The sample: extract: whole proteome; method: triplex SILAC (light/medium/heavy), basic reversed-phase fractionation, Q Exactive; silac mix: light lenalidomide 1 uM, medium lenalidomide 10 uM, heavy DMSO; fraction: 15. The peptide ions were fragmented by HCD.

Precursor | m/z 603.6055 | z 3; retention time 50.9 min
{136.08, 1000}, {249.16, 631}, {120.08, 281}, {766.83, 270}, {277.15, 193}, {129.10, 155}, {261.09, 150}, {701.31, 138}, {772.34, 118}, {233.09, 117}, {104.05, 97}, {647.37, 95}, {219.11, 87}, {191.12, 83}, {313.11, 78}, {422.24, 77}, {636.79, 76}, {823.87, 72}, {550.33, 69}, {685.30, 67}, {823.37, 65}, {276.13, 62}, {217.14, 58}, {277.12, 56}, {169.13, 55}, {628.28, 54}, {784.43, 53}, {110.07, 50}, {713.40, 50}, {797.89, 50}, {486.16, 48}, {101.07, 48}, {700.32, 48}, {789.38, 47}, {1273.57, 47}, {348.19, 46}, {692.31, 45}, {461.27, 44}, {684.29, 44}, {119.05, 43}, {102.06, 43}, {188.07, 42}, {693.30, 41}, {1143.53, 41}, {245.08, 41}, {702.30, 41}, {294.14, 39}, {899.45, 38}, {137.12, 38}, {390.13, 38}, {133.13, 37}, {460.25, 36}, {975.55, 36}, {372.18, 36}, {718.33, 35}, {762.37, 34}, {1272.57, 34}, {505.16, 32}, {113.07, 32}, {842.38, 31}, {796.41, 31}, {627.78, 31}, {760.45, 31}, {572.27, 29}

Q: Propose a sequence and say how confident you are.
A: YLMEEDEDAYKKQF
Probability: 0.99

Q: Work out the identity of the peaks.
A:
294.14 → y2+
422.24 → y3+
550.33 → y4+
713.40 → y5+
784.43 → y6+
1143.53 → y9+
572.27 → y9++
1272.57 → y10+
636.79 → y10++
701.31 → y11++
766.83 → y12++
823.37 → y13++
277.15 → b2+
276.13 → y2-H2O+
277.12 → y2-NH3+
627.78 → y10-H2O++
692.31 → y11-H2O++
249.16 → a2+
233.09 → internal ME-CO
245.08 → internal ED
261.09 → internal ME
390.13 → internal MEE
505.16 → internal MEED
101.07 → Q immonium
102.06 → E immonium
104.05 → M immonium
120.08 → F immonium
136.08 → Y immonium
823.87 → y13++ 13C
1273.57 → y10+ 13C